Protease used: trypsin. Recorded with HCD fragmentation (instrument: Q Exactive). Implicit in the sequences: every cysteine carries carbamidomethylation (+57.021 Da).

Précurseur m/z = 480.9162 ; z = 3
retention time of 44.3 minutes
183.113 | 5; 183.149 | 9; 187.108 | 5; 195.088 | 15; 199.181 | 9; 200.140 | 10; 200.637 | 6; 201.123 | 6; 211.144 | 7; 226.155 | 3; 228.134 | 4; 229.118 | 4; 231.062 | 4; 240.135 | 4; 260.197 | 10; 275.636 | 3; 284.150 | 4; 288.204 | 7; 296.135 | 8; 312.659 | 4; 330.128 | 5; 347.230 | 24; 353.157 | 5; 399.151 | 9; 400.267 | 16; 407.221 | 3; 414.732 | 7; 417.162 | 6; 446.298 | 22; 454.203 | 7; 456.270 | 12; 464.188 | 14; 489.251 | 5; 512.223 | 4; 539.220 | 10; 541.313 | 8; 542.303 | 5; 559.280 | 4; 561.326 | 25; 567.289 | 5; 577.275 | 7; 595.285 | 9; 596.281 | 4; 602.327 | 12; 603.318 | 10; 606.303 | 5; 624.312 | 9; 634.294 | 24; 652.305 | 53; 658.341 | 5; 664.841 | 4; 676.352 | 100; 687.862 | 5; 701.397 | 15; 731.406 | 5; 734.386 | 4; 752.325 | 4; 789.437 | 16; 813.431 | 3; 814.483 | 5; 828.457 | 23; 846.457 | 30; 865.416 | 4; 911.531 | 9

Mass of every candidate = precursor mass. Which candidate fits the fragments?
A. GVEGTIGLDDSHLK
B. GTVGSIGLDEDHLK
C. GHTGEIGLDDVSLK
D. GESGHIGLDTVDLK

Choice C (GHTGEIGLDDVSLK). The b and y ion matches total 1 for A, 1 for B, 12 for C and 1 for D.

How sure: 0.99
Fragment ions: [(183.113, "int(SL-H2O)"), (187.108, "int(VS)"), (195.088, "b2"), (201.123, "int(SL)"), (229.118, "int(LD)"), (231.062, "int(DD)"), (260.197, "y2"), (296.135, "b3"), (330.128, "int(DDV)"), (347.230, "y3"), (353.157, "b4"), (417.162, "int(DDVS)"), (446.298, "y4"), (464.188, "b5-H2O"), (561.326, "y5"), (567.289, "a6"), (577.275, "b6-H2O"), (595.285, "b6"), (624.312, "a7"), (634.294, "b7-H2O"), (652.305, "b7"), (658.341, "y6-H2O"), (676.352, "y6"), (789.437, "y7"), (846.457, "y8")]